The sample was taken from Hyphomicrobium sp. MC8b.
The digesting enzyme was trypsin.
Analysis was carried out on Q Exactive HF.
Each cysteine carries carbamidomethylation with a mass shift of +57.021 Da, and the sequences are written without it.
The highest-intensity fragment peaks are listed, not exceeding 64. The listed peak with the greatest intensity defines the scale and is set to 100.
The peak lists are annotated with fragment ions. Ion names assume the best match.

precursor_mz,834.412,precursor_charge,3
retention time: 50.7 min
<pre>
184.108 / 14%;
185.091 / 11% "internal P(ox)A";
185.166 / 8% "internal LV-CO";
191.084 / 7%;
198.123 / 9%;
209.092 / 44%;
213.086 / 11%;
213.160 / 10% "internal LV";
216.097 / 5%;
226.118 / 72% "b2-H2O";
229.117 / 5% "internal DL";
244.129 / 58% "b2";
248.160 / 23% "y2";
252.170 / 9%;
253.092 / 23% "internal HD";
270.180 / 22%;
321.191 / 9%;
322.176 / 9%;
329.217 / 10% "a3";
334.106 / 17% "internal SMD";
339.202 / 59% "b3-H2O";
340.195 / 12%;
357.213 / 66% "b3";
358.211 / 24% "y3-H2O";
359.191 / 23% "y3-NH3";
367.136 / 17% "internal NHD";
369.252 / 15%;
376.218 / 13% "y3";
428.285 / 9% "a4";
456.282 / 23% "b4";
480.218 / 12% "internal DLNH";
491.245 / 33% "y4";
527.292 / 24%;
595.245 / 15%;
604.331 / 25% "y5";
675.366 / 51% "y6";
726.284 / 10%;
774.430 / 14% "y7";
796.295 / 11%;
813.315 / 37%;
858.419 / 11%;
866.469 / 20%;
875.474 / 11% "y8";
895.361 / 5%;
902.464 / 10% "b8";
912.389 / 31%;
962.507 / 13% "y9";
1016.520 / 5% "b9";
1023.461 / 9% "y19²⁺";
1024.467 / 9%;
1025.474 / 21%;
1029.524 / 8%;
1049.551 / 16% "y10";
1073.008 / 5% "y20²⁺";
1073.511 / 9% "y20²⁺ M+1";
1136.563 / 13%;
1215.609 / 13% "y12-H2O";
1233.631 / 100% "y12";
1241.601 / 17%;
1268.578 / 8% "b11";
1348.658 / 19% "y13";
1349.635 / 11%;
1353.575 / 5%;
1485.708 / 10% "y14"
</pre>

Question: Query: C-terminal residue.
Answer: Lysine [K].

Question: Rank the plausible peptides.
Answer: DKLVSMDLNHDP(ox)ASSTVALDQTK - confident

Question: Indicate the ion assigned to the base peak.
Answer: At m/z 1233.631: y12, corresponding to the last 12 residues (PASSTVALDQTK), charge 1+.

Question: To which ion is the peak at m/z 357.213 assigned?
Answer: The m/z 357.213 peak is b3, meaning the first 3 residues (DKL), charge 1+.

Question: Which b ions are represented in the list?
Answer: b2, b3, b4, b8, b9 and b11.

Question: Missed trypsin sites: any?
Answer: 1, after K2.